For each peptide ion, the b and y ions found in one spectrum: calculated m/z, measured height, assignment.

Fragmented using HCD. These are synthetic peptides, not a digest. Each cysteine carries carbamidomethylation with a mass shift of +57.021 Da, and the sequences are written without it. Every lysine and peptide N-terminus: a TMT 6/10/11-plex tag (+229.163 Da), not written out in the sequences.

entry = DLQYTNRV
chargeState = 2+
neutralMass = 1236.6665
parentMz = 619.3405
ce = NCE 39
ProductMz	Relative	assignment
118.0863	2	y1
274.1874	6	y2
345.1971	90	b1
388.2303	7	y3
458.2812	41	b2
489.2780	5	y4
560.8011	12	b7^2+
586.3398	100	b3
652.3413	8	y5
749.4031	27	b4
780.3999	9	y6
850.4508	12	b5
893.4839	38	y7
964.4937	11	b6

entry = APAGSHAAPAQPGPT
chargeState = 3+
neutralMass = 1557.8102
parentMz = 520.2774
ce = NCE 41
ProductMz	Relative	assignment
120.0655	3	y1
217.1183	99	y2
274.1397	19	y3
301.2073	11	b1
371.1925	32	y4
375.7084	100	b6^2+
411.2270	90	b7^2+
446.7455	99	b8^2+
469.2972	2	b3
495.2719	7	b9^2+
526.3187	9	b4
530.7905	20	b10^2+
594.8198	3	b11^2+
613.3507	43	b5
750.4096	19	b6
821.4467	23	b7
892.4838	23	b8

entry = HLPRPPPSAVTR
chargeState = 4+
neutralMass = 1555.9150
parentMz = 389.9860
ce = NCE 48
ProductMz	Relative	assignment
175.1190	30	y1
184.1182	14	b1^2+
240.6602	1	b2^2+
245.1605	4	b4^3+
276.1666	21	y2
277.5114	4	b5^3+
367.2291	100	b1
375.2350	12	y3
415.7635	7	b5^2+
446.2722	10	y4
480.3132	20	b2
533.3042	7	y5
630.3569	2	y6